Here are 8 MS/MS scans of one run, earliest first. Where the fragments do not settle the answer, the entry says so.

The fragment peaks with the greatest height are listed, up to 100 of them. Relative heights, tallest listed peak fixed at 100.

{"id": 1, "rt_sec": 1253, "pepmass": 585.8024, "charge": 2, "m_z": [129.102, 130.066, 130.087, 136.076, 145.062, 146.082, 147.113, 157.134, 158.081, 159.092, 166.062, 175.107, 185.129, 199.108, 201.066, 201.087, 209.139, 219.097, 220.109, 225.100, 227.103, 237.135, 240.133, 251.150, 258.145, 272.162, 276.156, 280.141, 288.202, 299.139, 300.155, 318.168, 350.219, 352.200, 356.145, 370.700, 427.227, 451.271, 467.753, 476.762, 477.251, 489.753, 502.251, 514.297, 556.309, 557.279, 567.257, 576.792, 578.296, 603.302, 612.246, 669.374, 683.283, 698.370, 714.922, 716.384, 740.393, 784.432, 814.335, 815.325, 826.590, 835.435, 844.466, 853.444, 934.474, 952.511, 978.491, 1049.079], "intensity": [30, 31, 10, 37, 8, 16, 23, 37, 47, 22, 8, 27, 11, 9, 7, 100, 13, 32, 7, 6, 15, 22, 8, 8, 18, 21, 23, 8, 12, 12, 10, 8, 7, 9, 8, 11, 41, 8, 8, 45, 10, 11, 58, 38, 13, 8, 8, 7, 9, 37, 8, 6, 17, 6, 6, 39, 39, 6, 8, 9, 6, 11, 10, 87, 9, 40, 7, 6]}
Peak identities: -
Candidate: no peptide assigned

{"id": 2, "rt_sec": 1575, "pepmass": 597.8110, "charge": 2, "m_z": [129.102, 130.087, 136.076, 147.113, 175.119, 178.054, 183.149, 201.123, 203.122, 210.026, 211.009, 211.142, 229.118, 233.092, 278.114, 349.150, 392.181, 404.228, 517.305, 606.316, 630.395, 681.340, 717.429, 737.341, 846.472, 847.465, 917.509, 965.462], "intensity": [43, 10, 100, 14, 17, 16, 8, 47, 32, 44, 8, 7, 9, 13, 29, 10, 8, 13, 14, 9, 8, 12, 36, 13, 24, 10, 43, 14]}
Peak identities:
ion	m/z
y1+	175.119
y3+	404.228
y4+	517.305
y5+	630.395
y6+	717.429
y7+	846.472
y8+	917.509
b2+	278.114
b3+	349.150
internal SL	201.123
Imm-Y	136.076
Candidate: YNAESLLTQR
Estimated probability: 0.99
Runners-up: n/a

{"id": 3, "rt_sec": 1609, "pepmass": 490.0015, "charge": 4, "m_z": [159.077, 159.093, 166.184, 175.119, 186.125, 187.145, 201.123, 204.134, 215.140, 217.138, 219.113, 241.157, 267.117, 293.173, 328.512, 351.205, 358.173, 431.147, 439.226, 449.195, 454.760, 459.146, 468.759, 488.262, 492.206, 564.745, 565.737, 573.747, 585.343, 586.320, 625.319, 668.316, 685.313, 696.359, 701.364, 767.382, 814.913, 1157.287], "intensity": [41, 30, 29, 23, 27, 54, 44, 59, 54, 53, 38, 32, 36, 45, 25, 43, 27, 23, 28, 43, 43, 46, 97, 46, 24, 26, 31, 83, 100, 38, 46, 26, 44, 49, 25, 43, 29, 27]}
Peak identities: -
Candidate: none found

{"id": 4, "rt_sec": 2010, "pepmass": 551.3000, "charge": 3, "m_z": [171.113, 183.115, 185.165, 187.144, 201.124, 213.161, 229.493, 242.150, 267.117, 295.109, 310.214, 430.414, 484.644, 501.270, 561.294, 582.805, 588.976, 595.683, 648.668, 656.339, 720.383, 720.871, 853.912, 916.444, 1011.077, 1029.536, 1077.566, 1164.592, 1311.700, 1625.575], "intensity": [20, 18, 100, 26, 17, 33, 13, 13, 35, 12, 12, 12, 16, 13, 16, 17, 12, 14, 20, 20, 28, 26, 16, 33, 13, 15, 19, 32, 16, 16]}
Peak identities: -
Candidate: no peptide assigned

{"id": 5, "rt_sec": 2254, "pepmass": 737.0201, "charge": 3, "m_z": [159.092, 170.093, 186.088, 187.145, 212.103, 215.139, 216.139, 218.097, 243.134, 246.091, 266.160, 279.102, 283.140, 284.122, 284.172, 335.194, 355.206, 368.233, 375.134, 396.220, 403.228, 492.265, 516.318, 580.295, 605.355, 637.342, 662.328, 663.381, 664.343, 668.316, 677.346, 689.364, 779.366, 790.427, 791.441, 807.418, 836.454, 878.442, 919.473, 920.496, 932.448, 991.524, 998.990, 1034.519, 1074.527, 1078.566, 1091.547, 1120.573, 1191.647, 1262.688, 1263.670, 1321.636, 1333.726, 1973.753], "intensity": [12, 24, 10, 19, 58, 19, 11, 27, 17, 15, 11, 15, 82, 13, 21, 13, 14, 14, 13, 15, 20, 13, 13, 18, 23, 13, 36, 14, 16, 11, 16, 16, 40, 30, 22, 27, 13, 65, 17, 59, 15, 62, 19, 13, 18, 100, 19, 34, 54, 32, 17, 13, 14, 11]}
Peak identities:
ion	m/z
y3+	335.194
y6+	677.346
y7+	790.427
y8+	919.473
b2+	246.091
b3+	375.134
y3-H2O++	159.092
a2+	218.097
Candidate: NMEEELMKDAVEINDITSK
Estimated probability: 0.90
Runners-up: n/a

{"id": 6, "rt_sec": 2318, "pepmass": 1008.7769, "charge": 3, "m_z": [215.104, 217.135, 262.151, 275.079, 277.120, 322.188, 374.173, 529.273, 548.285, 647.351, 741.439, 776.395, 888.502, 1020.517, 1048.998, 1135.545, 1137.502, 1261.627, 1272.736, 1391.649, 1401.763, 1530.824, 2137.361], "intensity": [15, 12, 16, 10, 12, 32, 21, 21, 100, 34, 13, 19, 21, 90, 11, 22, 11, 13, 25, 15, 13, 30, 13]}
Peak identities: -
Candidate: no confident match

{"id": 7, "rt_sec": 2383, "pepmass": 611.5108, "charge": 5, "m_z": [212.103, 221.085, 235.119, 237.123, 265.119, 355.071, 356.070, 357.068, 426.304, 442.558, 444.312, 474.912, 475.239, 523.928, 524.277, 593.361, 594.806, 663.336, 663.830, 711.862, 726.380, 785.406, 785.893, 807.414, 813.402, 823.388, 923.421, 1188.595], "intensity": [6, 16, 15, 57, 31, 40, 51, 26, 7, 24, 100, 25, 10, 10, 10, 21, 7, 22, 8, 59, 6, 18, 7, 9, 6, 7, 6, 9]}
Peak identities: -
Candidate: unassigned

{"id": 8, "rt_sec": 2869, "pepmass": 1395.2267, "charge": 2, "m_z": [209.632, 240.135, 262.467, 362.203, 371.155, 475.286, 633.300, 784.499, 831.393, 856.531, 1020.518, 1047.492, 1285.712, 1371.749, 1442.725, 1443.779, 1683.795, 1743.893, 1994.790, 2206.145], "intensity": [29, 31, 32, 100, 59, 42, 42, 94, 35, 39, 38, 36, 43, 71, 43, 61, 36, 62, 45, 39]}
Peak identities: -
Candidate: no reliable match

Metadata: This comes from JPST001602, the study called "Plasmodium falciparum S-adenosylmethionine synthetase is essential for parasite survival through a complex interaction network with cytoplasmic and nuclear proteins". Sample conditions: organism: Plasmodium falciparum; strain: NF54; extract: streptavidin pull-down of biotinylated proteins; method: nanoLC-MS/MS Orbitrap Exploris 480 DDA positive mode. The proteins underwent trypsin digestion. Ion dissociation was performed by HCD.